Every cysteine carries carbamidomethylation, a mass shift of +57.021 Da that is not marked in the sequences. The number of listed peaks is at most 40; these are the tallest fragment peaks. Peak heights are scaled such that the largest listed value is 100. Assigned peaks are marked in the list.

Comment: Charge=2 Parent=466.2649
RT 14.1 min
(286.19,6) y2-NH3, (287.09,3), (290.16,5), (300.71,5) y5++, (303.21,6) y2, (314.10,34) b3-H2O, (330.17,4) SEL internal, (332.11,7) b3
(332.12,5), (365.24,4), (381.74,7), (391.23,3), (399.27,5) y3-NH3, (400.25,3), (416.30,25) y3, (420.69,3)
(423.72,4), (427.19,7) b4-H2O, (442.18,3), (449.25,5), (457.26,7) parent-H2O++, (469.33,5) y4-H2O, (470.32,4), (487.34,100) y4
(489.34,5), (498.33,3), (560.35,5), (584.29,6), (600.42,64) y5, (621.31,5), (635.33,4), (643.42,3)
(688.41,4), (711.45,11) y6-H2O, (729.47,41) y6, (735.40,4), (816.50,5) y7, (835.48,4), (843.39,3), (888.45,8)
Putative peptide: DSELALKR
Assignment confidence: 0.99
Modifications: none | Formula: C39H70N12O14 | Calculated monoisotopic mass: 930.5134 Da | Matched intensity: 76% | Backbone bonds with an ion: 6 of 7 | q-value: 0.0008 | Precursor neutral mass: 930.515 Da

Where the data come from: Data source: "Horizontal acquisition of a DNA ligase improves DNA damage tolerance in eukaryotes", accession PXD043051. The biological material was derived from Adineta vaga. Sample details: material: whole animal soluble protein extract. The proteins had been digested by trypsin. Acquisition was done on timsTOF Pro.